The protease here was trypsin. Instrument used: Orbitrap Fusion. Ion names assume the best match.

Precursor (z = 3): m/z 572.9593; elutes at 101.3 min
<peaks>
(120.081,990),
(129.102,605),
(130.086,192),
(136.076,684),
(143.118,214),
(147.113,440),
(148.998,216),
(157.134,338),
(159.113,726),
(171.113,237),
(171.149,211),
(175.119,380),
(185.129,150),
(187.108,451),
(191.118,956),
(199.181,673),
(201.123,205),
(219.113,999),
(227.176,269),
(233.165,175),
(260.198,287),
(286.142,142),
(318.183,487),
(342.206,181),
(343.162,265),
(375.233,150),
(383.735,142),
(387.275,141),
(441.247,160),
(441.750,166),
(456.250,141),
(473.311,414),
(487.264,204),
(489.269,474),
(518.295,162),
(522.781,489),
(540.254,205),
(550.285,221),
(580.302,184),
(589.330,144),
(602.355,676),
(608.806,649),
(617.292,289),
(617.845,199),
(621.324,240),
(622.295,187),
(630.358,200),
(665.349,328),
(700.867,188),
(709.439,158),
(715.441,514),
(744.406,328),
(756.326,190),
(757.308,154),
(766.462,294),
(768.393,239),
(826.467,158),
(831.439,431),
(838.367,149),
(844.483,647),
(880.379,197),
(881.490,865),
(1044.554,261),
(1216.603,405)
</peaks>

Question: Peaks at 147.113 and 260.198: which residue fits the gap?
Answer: Observed 113.085, residue mass 113.084, matched to leucine or isoleucine (L/I).

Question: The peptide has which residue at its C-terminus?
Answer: Lysine, written K.

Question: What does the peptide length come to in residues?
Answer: 15 residues in total.

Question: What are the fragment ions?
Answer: 147.113 y1 | 260.198 y2 | 489.269 y4 | 602.355 y5 | 715.441 y6 | 844.483 y7 | 187.108 b2 | 129.102 y1-H2O | 130.086 y1-NH3 | 826.467 y7-H2O | 756.326 b7-H2O | 757.308 b7-NH3 | 159.113 a2 | 342.206 int VEI | 343.162 int VEN | 456.250 int IIND

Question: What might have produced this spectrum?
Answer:
1. SVENQESVEIINDLK	0.99